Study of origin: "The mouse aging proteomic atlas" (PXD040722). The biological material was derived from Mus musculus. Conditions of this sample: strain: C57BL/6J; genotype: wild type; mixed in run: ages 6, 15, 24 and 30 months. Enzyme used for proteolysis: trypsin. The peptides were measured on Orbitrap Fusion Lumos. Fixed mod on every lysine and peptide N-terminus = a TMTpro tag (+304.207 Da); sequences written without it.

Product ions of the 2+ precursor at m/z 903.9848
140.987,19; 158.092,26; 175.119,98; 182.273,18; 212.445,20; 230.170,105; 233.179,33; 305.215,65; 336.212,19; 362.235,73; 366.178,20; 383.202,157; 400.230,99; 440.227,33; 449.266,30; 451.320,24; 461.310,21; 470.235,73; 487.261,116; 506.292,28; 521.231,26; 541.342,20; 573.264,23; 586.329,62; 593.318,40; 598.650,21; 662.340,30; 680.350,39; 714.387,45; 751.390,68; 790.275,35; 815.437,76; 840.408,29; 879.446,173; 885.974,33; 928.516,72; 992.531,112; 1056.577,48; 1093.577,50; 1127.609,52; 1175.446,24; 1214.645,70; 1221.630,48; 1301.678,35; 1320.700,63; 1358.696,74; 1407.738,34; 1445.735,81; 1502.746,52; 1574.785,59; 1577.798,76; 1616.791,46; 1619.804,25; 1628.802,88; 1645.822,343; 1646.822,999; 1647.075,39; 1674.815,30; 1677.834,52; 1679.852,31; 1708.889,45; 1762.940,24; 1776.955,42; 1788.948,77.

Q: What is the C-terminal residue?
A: Arginine, written R.

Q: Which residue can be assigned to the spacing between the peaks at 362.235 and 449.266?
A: The separation is 87.031, consistent with serine (S) at residue mass 87.032.

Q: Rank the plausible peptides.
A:
1. GSGSSAQITQVSPQR, probability 0.99

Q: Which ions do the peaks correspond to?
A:
m/z 879.446: b7
m/z 383.202: y3-NH3
m/z 487.261: y4
m/z 992.531: b8
m/z 400.230: y3
m/z 175.119: y1
m/z 1445.735: y14
m/z 815.437: y7
m/z 1358.696: y13
m/z 362.235: b1
m/z 470.235: y4-NH3
m/z 928.516: y8
m/z 1214.645: y11
m/z 751.390: b6
m/z 305.215: whole tag
m/z 1320.700: b11
m/z 586.329: y5
m/z 1127.609: y10
m/z 1093.577: b9
m/z 1221.630: b10
m/z 1056.577: y9
m/z 714.387: y6
m/z 593.318: b4
m/z 680.350: b5
m/z 1301.678: y12
m/z 1407.738: b12
m/z 662.340: b5-H2O
m/z 449.266: b2
m/z 506.292: b3
m/z 158.092: y1-NH3

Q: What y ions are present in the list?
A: y1, y3, y4, y5, y6, y7, y8, y9, y10, y11, y12, y13 and y14.

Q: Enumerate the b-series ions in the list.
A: b1, b2, b3, b4, b5, b6, b7, b8, b9, b10, b11 and b12.

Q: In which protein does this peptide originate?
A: Integrin beta-3 (Itgb3, O54890), residues 98 to 112.

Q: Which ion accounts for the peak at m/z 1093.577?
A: m/z 1093.577 is labelled b9, which refers to the first 9 residues (GSGSSAQIT), charge 1+.